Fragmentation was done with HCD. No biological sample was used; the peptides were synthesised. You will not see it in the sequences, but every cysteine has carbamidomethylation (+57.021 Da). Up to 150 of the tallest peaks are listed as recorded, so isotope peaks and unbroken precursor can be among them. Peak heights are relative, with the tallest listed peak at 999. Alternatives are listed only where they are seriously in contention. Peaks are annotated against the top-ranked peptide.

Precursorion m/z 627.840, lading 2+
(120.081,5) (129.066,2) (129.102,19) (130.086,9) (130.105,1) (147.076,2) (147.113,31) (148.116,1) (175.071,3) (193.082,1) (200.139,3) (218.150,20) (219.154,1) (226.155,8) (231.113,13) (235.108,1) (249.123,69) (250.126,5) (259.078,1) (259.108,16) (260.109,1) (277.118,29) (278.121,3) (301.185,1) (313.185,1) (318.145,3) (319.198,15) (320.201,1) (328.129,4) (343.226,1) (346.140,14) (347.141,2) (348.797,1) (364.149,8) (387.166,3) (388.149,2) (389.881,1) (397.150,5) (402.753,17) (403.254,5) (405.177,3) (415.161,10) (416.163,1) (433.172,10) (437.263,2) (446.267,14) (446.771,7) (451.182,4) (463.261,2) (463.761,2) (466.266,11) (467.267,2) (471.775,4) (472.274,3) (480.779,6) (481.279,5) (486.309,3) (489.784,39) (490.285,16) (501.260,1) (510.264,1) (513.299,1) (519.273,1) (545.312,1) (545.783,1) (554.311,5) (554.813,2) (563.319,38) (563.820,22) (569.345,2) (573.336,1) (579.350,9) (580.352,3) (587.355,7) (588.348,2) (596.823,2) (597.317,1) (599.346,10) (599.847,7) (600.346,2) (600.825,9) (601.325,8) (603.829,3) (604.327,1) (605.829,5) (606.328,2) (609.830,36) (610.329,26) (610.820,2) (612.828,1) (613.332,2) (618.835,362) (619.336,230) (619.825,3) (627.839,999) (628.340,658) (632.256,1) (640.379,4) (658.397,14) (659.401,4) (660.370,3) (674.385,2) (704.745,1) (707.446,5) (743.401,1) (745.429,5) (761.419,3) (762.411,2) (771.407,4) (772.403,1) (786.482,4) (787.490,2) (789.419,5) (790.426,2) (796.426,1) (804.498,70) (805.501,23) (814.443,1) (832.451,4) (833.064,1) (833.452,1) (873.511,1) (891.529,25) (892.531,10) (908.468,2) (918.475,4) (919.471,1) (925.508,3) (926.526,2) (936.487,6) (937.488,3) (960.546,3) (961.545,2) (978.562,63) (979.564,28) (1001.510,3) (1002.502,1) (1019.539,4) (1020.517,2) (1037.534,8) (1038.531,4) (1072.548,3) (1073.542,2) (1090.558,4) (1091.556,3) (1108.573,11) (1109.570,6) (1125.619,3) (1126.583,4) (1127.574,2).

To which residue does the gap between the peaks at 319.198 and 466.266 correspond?
Peak-to-peak difference 147.068; matches phenylalanine (F), residue mass 147.068.

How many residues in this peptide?
Length: 11 residues.

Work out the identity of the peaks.
y1 at 147.113, y2 at 218.150, y3 at 319.198, y4 at 466.266, y5 at 579.350, y6 at 707.446, y7 at 804.498, y7²⁺ at 402.753, y8 at 891.529, y8²⁺ at 446.267, y9 at 978.562, y9²⁺ at 489.784, y10²⁺ at 563.319, b2 at 277.118, b3 at 364.149, b4 at 451.182, b7 at 789.419, b8 at 936.487, b9 at 1037.534, b9²⁺ at 519.273, b10 at 1108.573, y1-H2O at 129.102, y1-NH3 at 130.086, y2-H2O at 200.139, y3-H2O at 301.185, y7-H2O at 786.482, y8-H2O at 873.511, y8-H2O²⁺ at 437.263, y9-H2O at 960.546, y9-H2O²⁺ at 480.779, y10-H2O²⁺ at 554.311, b2-H2O at 259.108, b3-H2O at 346.140, b4-H2O at 433.172, b7-H2O at 771.407, b8-H2O at 918.475, b9-H2O²⁺ at 510.264, b10-H2O at 1090.558, b10-H2O²⁺ at 545.783, a2 at 249.123, a7 at 761.419, prec-H2O²⁺ at 618.835, prec²⁺ at 627.839, internal SS-CO at 147.076, internal SS at 175.071, internal PK at 226.155, internal FS at 235.108, internal SPK at 313.185, internal PKLF at 486.309, internal PKLFT at 587.355, internal PKLFTA at 658.397, imm(F) at 120.081, y1-H2O iso1 at 130.105, y1 iso1 at 148.116, y2 iso1 at 219.154, a2 iso1 at 250.126, b2-H2O iso1 at 260.109, b2 iso1 at 278.121, y3 iso1 at 320.201, b3-H2O iso1 at 347.141, y7²⁺ iso1 at 403.254, y8²⁺ iso1 at 446.771, y4 iso1 at 467.267, y9-H2O²⁺ iso1 at 481.279, y9²⁺ iso1 at 490.285, y10-H2O²⁺ iso1 at 554.813, y10²⁺ iso1 at 563.820, y5 iso1 at 580.352, prec-H2O²⁺ iso1 at 619.336, prec²⁺ iso1 at 628.340, internal PKLFTA iso1 at 659.401, y7-H2O iso1 at 787.490, b7 iso1 at 790.426, y7 iso1 at 805.501, y8 iso1 at 892.531, b8-H2O iso1 at 919.471, b8 iso1 at 937.488, y9-H2O iso1 at 961.545, y9 iso1 at 979.564, b9 iso1 at 1038.531, b10-H2O iso1 at 1091.556, b10 iso1 at 1109.570

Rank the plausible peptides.
1. EFSSPKLFTAK, probability 0.99

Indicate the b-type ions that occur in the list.
b2, b3, b4, b7, b8, b9 and b10.